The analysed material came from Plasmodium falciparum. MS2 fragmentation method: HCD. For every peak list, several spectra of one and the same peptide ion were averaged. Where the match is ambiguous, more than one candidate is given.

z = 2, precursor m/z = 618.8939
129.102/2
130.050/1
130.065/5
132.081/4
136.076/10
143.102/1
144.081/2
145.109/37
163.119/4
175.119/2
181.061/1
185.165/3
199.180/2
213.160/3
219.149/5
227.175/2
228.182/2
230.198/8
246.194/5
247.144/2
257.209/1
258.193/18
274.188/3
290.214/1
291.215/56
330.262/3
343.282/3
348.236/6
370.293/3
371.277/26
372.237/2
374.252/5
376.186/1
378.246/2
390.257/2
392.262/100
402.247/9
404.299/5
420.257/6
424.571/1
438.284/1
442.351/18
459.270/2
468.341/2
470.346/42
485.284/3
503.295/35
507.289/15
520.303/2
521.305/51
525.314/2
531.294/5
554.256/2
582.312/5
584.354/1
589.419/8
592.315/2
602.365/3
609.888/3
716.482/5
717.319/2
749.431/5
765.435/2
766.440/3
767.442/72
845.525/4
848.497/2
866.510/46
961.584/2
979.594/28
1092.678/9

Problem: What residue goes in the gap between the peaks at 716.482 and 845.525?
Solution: The step is 129.043; glutamate (E) has residue mass 129.043 and matches it.

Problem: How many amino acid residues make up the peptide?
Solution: The peptide is 8 residues long.

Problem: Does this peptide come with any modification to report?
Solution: Yes. Reportable: an iTRAQ 4-plex tag on the N-terminus and an iTRAQ 4-plex tag on K8.

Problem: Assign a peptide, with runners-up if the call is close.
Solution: {"[+144.1021]-IIVFVETK[+144.1021]": "99%"}

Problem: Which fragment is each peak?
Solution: 145.109 cleaved tag, 185.165 int. IV-28, 213.160 int. IV, 219.149 int. VF-28, 230.198 a1, 247.144 int. VF, 258.193 b1, 274.188 y1-17, 291.215 y1, 343.282 a2, 371.277 b2, 374.252 y2-18, 376.186 int. FVE, 392.262 y2, 442.351 a3, 470.346 b3, 503.295 y3-18, 521.305 y3, 602.365 y4-18, 609.888 precursor-18^2+, 716.482 b5, 749.431 y5-18, 767.442 y5, 845.525 b6, 848.497 y6-18, 866.510 y6, 961.584 y7-18, 979.594 y7

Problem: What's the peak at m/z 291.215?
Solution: m/z 291.215 represents y1, namely the last residue (K), charge 1+.

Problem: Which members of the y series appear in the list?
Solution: y1, y2, y3, y5, y6 and y7.